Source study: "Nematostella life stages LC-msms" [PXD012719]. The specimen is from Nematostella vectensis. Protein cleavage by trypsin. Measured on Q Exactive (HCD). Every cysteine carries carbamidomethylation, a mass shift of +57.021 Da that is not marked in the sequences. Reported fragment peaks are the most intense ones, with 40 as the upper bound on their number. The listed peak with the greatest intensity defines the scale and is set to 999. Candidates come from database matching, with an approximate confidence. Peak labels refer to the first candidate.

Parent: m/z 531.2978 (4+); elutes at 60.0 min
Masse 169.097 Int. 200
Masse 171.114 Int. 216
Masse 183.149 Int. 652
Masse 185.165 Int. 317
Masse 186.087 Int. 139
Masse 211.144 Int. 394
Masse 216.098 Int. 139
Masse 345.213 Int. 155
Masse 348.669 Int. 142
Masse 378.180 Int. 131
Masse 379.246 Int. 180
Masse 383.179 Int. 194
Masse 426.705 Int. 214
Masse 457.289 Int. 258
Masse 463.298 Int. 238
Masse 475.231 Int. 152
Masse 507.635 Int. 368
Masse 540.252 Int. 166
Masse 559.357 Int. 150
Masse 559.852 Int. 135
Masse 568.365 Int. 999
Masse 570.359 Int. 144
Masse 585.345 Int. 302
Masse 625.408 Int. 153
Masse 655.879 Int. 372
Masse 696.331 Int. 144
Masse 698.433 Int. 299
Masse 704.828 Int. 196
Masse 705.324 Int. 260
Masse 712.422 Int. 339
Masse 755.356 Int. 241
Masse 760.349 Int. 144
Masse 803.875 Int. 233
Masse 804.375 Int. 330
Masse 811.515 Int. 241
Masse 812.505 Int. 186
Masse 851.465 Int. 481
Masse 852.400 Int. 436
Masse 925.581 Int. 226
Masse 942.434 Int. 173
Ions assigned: 345.21 (y3); 379.25 (y10³⁺); 463.30 (y8²⁺); 559.36 (y10-H2O²⁺); 559.85 (y10-NH3²⁺); 568.37 (y10²⁺); 570.36 (y5); 696.33 (b6-H2O); 812.51 (y7); 925.58 (y8)
Proposed sequence: QQLENTCLPILNKPKPTK (prob. 90%)
Monoisotopic mass: 2121.1616 Da
Source protein: Uncharacterized protein (NEMVEDRAFT_v1g233881, A7RFJ9)
Species: Nematostella vectensis
Order not fixed by the main ion series: Q1-L8, P9-I10, N12-K13, P14-K15, P16-K18